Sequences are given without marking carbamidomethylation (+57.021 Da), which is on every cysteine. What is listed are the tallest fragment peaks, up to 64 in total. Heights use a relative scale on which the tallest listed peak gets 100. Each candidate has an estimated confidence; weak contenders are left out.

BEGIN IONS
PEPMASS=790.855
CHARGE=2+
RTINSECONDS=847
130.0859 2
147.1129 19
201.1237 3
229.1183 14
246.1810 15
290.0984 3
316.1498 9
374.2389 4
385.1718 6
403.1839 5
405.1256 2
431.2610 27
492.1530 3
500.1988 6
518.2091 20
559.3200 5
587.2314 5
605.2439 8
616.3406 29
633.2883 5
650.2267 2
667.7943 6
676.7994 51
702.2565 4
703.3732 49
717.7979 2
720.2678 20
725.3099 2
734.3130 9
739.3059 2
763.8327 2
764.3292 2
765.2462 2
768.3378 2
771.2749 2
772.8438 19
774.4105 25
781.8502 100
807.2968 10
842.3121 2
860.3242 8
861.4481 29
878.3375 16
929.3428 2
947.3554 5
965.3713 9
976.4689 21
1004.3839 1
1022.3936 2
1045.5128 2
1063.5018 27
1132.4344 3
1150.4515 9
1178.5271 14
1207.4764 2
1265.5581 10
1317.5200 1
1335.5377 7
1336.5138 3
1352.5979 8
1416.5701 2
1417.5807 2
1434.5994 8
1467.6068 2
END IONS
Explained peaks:
mz,ion
781.85,precursor-18^2+
676.80,y14^2+
703.37,y7
616.34,y6
861.45,y9
1063.50,y11
431.26,y4
774.41,y8
976.47,y10
720.27,b7
518.21,b5
147.11,y1
878.34,b9
246.18,y2
1178.53,y12
229.12,b2
807.30,b8
1265.56,y13
316.15,b3
1150.45,b12
734.31,y15^2+
965.37,b10
860.32,b9-18
1352.60,y14
1434.60,b15
605.24,b6
1335.54,b14
667.79,y14-18^2+
385.17,b4-18
500.20,b5-18
633.29,y13^2+
403.18,b4
587.23,b6-18
559.32,y5
947.36,b10-18
374.24,y3
702.26,b7-18
1132.43,b12-18
201.12,a2
290.10,int. DSS
725.31,y15-18^2+
405.13,int. DSSD
1207.48,b13
1022.39,b11
130.09,y1-17
1417.58,b15-17
1467.61,y15
1004.38,b11-18
1317.52,b14-18
Peptide call: LDSSDSDSASGQGQVK (99%)
Modifications: none; Calculated mass: 1579.6962 Da; Observed mass: 1579.695 Da; Residues whose order the peaks leave open: none

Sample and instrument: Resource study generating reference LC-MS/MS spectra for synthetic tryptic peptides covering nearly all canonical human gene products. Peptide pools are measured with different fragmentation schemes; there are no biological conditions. Sample details: run type: standard. Fragmentation type: HCD. The sample consists of synthetic peptides.